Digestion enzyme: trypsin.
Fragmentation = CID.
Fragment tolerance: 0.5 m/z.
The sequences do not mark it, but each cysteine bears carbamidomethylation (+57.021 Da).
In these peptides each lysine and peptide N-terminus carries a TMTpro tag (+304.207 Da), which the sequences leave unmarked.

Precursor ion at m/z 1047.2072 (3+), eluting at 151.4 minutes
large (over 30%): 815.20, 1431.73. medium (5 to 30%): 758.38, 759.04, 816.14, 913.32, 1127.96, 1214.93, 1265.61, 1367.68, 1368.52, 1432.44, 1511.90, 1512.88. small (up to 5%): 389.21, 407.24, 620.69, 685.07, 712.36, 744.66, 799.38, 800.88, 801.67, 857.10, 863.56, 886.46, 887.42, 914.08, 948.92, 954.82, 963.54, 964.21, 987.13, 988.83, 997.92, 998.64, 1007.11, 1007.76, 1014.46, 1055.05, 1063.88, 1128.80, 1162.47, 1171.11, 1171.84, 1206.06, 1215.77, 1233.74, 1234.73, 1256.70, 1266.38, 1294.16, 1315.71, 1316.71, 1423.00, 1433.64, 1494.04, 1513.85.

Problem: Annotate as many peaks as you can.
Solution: y8+ = 886.46, y12+ = 1315.71, y14+ +PV = 1511.90, b10++ = 685.07, b11++ +F = 758.38, b12++ +I = 815.20, b14++ +PV = 913.32, b15++ +T = 963.54, b18++ +SLQ = 1127.96, b21++ +SST = 1265.61, b22++ +G = 1294.16, b23++ +F = 1367.68, b24++ +Q = 1431.73, b15-H2O++ = 954.82, y8+ M+1 = 887.42, y12+ M+1 = 1316.71, y14+ M+1 = 1512.88

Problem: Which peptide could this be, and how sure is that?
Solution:
- VVQELDHGGEFIPVTSLQSSTGFQPY (very strong, 99%)

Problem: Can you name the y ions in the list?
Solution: y8, y12 and y14.

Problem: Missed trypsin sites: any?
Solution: The peptide contains none.